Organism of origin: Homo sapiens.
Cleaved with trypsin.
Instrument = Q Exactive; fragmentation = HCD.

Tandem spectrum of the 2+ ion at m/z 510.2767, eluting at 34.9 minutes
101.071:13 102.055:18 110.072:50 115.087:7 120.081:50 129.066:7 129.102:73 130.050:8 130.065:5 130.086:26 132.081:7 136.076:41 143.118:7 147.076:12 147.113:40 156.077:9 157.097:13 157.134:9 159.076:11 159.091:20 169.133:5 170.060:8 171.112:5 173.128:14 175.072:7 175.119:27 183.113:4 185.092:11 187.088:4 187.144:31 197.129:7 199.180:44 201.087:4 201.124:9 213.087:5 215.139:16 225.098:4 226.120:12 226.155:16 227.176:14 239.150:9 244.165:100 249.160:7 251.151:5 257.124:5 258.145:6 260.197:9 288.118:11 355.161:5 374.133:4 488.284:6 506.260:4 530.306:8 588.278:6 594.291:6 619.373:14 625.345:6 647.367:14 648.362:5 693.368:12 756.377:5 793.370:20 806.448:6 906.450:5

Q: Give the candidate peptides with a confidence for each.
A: ILSAEFDPK
Certainty: 99%

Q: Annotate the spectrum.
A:
ion	m/z
y2	244.165
y1-H2O	129.102
Imm-F	120.081
a2	199.180
y1	147.113
y1-NH3	130.086
y7	793.370
Imm-E	102.055
y2-H2O	226.155
b2	227.176
int(SAE)	288.118
y8	906.450
y4	506.260